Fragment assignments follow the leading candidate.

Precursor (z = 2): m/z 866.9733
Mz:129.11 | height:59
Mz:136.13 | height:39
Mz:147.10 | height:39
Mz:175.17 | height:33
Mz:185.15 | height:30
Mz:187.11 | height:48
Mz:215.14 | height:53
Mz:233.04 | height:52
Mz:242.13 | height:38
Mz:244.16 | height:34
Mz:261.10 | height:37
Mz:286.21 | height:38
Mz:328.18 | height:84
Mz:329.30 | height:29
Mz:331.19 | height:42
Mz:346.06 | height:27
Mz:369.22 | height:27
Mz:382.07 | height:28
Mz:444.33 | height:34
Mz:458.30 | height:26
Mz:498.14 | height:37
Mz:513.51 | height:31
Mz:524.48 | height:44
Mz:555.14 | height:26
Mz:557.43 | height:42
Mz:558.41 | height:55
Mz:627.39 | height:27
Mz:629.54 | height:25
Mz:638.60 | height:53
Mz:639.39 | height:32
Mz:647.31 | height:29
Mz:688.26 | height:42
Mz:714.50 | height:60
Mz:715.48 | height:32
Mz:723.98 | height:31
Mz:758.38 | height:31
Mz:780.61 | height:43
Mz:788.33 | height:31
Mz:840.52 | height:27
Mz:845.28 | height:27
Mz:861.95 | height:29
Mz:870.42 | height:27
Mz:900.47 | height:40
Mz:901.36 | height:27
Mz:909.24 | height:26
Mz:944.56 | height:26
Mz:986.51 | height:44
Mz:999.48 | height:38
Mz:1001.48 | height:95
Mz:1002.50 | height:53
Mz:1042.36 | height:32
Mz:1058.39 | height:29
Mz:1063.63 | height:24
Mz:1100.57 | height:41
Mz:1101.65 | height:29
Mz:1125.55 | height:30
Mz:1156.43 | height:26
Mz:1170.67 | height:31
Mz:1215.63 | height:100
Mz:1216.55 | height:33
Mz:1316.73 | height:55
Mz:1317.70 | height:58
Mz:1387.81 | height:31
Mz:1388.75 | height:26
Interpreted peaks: y11 1215.63; y9 1001.48; b3-18 328.18; y1-18 129.11; y12 1316.73; y9+i 1002.50; b2-18 215.14; b2 233.04; y3 331.19; y5 557.43; y10 1100.57; y8 900.47; y1 147.10; y4 444.33; y11+i 1216.55; y13 1387.81; y10+i 1101.65; y8+i 901.36; b3 346.06; y13+i 1388.75
Match: MTLATDVTLDDLILAK
Probability correct: 0.99
Also possible: none
Mods: none
Chemical formula: C76H133N17O26S
Bond coverage: 11 of 15
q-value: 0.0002
Precursor neutral mass: 1731.932 Da

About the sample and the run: In terms of species, the sample is from Xenopus laevis. The study asks why the histone variant H3.3, and in particular its serine 31, is required for Xenopus gastrulation. Biotinylated H3.3 N-terminal tail peptides (wild type, S31A, phospho-mimic S31D) were used as baits in pull-downs from interphase or mitotic Xenopus egg extracts to identify proteins attracted or repelled by the S31 change. The sample: material: egg extract; extract: biotinylated H3.3 N-terminal tail peptide pull-down, streptavidin beads. Protein cleavage by trypsin. MS2 spectra: HCD, acquired on Orbitrap Fusion. Fragments were measured at unit resolution, so match them within 0.5 m/z.